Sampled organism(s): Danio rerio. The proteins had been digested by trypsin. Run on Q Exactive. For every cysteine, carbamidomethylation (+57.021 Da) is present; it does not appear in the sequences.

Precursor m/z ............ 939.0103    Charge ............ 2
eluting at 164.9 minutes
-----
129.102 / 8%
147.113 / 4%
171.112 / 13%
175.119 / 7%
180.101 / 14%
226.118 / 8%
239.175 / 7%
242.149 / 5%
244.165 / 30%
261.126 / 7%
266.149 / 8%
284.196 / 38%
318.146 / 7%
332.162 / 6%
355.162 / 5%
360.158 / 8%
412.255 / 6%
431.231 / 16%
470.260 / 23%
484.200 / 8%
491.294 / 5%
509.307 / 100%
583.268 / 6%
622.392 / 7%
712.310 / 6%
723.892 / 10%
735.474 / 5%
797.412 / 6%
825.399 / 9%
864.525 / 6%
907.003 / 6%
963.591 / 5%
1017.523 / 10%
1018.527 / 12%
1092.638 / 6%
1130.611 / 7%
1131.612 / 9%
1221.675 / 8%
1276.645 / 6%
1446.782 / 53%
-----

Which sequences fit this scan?
1. VALM[+15.9949]PQEEVELLPPAPK 99%

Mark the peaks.
ion	m/z
y1-H2O	129.102
y1	147.113
b2	171.112
int PQ	226.118
y2	244.165
int LM[+15.9949]	261.126
int PPA	266.149
b3	284.196
int ALM[+15.9949]	332.162
int PQE	355.162
y4	412.255
b4	431.231
int PQEE	484.200
y5	509.307
int PQEEV	583.268
y6	622.392
int PQEEVE	712.310
y13 2+	723.892
y7	735.474
y14 2+	797.412
y8	864.525
precursor-CH4SO 2+	907.003
y9	963.591
y10	1092.638
y11	1221.675
y13	1446.782

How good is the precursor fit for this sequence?
Compared with the calculated m/z (939.0081), the error amounts to +2.4 ppm.